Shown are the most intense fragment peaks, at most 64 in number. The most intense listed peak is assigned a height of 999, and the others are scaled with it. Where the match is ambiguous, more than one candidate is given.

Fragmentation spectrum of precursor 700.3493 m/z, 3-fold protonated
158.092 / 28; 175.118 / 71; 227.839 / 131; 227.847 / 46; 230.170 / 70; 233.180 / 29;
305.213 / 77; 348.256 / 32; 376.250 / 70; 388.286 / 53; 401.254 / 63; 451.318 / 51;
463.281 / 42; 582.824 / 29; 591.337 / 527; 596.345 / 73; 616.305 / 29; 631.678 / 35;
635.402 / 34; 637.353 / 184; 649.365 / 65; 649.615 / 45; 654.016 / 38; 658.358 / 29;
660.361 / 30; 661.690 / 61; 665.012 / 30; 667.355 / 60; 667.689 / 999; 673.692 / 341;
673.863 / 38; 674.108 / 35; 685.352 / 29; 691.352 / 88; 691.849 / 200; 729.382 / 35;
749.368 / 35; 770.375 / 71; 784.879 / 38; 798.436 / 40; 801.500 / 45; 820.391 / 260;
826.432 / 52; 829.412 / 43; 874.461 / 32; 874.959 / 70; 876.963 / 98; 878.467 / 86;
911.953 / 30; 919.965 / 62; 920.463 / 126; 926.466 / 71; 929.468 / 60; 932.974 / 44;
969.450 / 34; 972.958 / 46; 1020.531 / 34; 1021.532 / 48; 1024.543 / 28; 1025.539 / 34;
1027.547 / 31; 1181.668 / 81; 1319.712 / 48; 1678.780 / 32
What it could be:
* [+304.2071]-ASQC[+57.0215]S[+79.9663]PGPEGHRK[+304.2071] (confidence 95%)
PTMs: a TMTpro tag on the N-terminus, carbamidomethylation on C4, phosphorylation on S5 and a TMTpro tag on K13; Formula: C72[13C]14H142N23[15N]4O29PS; Calculated monoisotopic mass: 2098.0276 Da; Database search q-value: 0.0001; Organism: Homo sapiens; Residues the ladder does not order: C4-S5, P6-E9, G10-R12
Ions assigned:
- intact tag, 305.21
- a1, 348.26
- b1, 376.25
- y4(2+), 401.25
- y1, 451.32
- b2, 463.28
- y8-17(2+), 582.82
- b3, 591.34
- parent-98(3+), 667.69
- y4, 801.50
- b5-98, 820.39
- y8, 1181.67

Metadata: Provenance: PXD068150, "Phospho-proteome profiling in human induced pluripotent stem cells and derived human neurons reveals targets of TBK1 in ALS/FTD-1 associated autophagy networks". Sample source (organism): Homo sapiens. The sample: method: TMTpro 18-plex, Orbitrap HCD MS2. Digestion enzyme: trypsin. The experiment used HCD for fragmentation.